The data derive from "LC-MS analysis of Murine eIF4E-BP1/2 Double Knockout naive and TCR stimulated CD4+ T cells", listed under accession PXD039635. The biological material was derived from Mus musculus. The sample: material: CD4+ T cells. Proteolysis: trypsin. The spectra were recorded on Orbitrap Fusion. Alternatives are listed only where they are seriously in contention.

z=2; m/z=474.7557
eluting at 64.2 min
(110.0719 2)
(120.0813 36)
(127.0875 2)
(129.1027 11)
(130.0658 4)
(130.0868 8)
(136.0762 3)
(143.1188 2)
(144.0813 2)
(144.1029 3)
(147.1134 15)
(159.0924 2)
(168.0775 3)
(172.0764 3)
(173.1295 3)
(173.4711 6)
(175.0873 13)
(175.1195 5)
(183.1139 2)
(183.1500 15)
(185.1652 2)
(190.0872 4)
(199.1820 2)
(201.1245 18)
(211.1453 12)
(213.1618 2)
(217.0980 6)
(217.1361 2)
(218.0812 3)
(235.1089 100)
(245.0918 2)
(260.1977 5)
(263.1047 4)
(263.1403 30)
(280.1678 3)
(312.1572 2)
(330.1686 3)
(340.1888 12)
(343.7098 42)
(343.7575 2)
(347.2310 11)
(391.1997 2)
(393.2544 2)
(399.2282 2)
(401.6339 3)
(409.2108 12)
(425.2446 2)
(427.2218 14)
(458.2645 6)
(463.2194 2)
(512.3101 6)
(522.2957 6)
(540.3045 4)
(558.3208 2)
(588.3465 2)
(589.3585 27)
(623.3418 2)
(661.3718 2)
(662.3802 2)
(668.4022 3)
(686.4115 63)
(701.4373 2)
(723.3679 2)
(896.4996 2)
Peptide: DFPLESIK
Posterior probability: 99%
Modified residues: none
Precursor error: +0.5 ppm
Bonds covered: 5 of 7
Peak annotations: 147.1134: y1, 260.1977: y2, 347.2310: y3, 589.3585: y5, 686.4115: y6, 343.7098: y6++, 263.1047: b2, 129.1027: y1-H2O, 130.0868: y1-NH3, 458.2645: y4-H2O, 668.4022: y6-H2O, 245.0918: b2-H2O, 235.1089: a2, 173.1295: internal SI-CO, 183.1139: internal SI-H2O, 183.1500: internal PL-CO, 201.1245: internal SI, 211.1453: internal PL, 312.1572: internal LES-H2O, 330.1686: internal LES, 340.1888: internal PLE, 427.2218: internal PLES, 540.3045: internal PLESI, 120.0813: immonium F